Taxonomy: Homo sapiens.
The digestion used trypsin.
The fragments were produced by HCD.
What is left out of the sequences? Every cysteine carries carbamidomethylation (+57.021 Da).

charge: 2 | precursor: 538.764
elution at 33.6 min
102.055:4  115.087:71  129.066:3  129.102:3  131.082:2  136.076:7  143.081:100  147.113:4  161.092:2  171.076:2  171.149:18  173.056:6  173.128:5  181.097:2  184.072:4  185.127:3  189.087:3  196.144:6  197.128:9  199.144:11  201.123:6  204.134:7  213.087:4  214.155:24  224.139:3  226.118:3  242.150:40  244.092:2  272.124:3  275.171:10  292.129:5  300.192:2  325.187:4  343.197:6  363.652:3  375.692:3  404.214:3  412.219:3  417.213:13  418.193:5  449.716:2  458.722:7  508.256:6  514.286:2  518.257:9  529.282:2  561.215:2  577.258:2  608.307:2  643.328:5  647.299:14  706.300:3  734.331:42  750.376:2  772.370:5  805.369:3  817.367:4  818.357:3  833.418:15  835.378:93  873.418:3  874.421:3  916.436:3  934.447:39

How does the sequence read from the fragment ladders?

Precursor (2+) at m/z 538.764: neutral mass 1075.513 Da.

y ions read from the C-terminal end; the starting point is water plus a proton (19.018):
y1 147.113: +128.095 = K
y2 204.134: +57.021 = G
y3 275.171: +71.037 = A
y4 404.214: +129.043 = E
y5 518.257: +114.043 = N
y6 647.299: +129.042 = E
y7 734.331: +87.032 = S
y8 835.378: +101.047 = T
y9 934.447: +99.069 = V
How far from the last y ion to MH+? 142.07 = a mass that would fit A + A

Starting from a proton (1.007), the b series reads from the N-terminus:
b? 143.081: +142.074 = a mass that would fit A + A
b? 242.150: +99.069 = V
b? 343.197: +101.047 = T

So far the sequence reads [142.074 Da]VTSENEAGK, with masses in place of the unread parts.

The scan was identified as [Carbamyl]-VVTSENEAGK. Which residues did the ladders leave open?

[Carbamyl]-V accounts for the 142.074 gap (calc. 142.074).
The whole peptide comes to 1075.515 Da, against 1075.513 measured.

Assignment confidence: 99%
Annotated peaks:
* 147.113 = y1+ +K
* 204.134 = y2+ +G
* 275.171 = y3+ +A
* 404.214 = y4+ +E
* 518.257 = y5+ +N
* 647.299 = y6+ +E
* 734.331 = y7+ +S
* 835.378 = y8+ +T
* 418.193 = y8++
* 934.447 = y9+ +V
* 143.081 = b1+ +[Carbamyl]-V
* 242.150 = b2+ +V
* 343.197 = b3+ +T
* 129.102 = y1-H2O+
* 817.367 = y8-H2O+
* 818.357 = y8-NH3+
* 916.436 = y9-H2O+
* 458.722 = y9-H2O++
* 224.139 = b2-H2O+
* 325.187 = b3-H2O+
* 412.219 = b4-H2O+
* 115.087 = a1+
* 214.155 = a2+
* 129.066 = internal AG
* 161.092 = internal TS-CO
* 171.076 = internal TS-H2O
* 173.128 = internal VT-CO
* 189.087 = internal TS
* 201.123 = internal VT
* 244.092 = internal EN
* 102.055 = immonium E